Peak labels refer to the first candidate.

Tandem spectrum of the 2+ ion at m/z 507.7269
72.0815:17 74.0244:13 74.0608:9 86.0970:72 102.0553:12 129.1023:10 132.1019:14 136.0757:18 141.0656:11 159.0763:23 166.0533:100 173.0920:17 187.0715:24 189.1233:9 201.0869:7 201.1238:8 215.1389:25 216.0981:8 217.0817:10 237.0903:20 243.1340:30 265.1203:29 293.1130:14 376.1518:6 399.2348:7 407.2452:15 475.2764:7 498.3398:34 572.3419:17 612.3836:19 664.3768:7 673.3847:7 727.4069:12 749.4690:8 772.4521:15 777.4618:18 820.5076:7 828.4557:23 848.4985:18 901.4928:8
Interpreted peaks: 72.0815 [Imm-V], 86.0970 [Imm-L/I], 102.0553 [Imm-E], 136.0757 [Imm-Y], 166.0533 [y_1+], 201.1238 [y_2-CH4SO+], 265.1203 [y_2+], 293.1130 [b_2+], 376.1518 [y_3-H2O+]
Interpretation: YESQIEVM[+15.9949] - 90%
Elemental formula: C43H67N9O17S
Calculated mass: 1013.4376 Da
Mass error: +1.7 ppm
Share of listed intensity explained: 38%
Backbone bonds with an ion: 3 of 7
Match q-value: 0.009
From protein: Structural maintenance of chromosomes protein 2 (SMC2, O95347)
Residues: 850-857
Taxon: Homo sapiens
Precursor neutral mass: 1013.439 Da
Probably co-isolated: LERPPALAM[+15.9949], 2+, precursor 507.28. Ions: 237.0903 [y_2+], 243.1340 [b_2+], 399.2348 [b_3+], 664.3768 [b_6+], 777.4618 [b_7+], 848.4985 [b_8+]

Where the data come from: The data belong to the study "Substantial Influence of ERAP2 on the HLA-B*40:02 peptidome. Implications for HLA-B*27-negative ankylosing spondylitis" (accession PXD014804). The sample was sourced from Homo sapiens. The sample: strain: HMy2.C1R transfected with HLA-B*40:02; material: B lymphoblastoid cells; extract: HLA class I-bound peptides (W6/32 immunoaffinity, acid elution). No digest: the peptides were measured without adding a protease. The measurements used Q Exactive as the mass spectrometer and HCD for fragmentation.